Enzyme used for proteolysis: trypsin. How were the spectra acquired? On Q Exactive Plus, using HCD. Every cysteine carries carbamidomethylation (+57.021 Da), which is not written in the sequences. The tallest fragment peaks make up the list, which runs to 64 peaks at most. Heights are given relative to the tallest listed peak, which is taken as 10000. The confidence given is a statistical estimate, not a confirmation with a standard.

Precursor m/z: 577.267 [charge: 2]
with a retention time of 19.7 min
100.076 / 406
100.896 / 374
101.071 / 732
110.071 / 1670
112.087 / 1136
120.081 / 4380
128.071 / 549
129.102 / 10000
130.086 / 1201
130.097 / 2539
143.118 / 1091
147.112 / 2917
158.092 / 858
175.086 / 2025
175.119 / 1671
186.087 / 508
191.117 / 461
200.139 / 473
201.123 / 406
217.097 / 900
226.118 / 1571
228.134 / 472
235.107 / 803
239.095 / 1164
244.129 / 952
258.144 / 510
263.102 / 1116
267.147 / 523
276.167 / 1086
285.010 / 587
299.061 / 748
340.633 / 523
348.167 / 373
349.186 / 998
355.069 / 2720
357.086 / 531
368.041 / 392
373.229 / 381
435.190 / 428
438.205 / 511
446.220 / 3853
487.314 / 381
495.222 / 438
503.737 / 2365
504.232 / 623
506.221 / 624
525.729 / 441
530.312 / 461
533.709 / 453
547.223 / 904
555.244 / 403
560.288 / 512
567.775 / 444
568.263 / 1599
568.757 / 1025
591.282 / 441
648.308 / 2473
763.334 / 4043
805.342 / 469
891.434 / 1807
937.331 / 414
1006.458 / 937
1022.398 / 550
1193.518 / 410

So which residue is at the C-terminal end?
Lysine, symbol K.

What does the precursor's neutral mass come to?
1152.519 Da, found by subtracting 1.00728 from the m/z and multiplying the difference by 2.

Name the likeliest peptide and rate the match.
FDKDGNQW(ox)K
Confidence: probable, 90%

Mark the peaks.
* 101.071 = Q immonium
* 120.081 = F immonium
* 129.102 = y1-H2O
* 130.086 = y1-NH3
* 147.112 = y1
* 235.107 = a2
* 244.129 = DK internal
* 263.102 = b2
* 349.186 = y2
* 446.220 = y7^2
* 495.222 = y8-NH3^2
* 503.737 = y8^2
* 506.221 = b4
* 568.263 = prec-H2O^2
* 568.757 = prec-NH3^2
* 591.282 = y4
* 648.308 = y5
* 763.334 = y6
* 805.342 = b7
* 891.434 = y7
* 1006.458 = y8